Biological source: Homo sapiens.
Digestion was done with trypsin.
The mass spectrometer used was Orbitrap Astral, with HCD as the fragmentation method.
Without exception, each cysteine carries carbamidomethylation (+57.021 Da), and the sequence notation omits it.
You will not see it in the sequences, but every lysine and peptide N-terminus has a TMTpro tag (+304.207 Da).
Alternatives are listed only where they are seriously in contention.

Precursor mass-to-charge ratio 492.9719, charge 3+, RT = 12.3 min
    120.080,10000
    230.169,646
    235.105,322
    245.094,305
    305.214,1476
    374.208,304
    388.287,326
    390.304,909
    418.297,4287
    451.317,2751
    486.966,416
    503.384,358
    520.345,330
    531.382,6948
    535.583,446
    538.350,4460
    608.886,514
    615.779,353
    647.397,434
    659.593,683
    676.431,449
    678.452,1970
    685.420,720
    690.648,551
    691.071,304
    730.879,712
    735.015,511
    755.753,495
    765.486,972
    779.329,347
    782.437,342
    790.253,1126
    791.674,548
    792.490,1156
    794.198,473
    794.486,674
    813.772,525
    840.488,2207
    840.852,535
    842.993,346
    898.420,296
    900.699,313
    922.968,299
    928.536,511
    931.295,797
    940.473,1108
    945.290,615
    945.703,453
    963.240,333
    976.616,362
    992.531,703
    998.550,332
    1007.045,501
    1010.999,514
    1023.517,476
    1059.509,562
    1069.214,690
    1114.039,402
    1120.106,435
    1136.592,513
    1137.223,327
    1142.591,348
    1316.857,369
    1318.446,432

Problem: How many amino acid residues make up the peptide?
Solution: Length: 7 residues.

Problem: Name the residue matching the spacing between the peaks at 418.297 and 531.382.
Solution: Subtraction gives 113.085, which matches the residue mass of leucine or isoleucine (L/I) (113.084).

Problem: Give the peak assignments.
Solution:
  451.317 y1
  538.350 y2
  685.420 y3
  418.297 b1
  531.382 b2
  678.452 b3
  792.490 b4
  520.345 y2-18
  782.437 y4-17
  390.304 a1
  503.384 a2
  486.966 prec-18^3
  235.105 int. FS
  120.080 imm F
  305.214 whole tag

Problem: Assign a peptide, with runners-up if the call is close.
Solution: LLFNFSK - 99%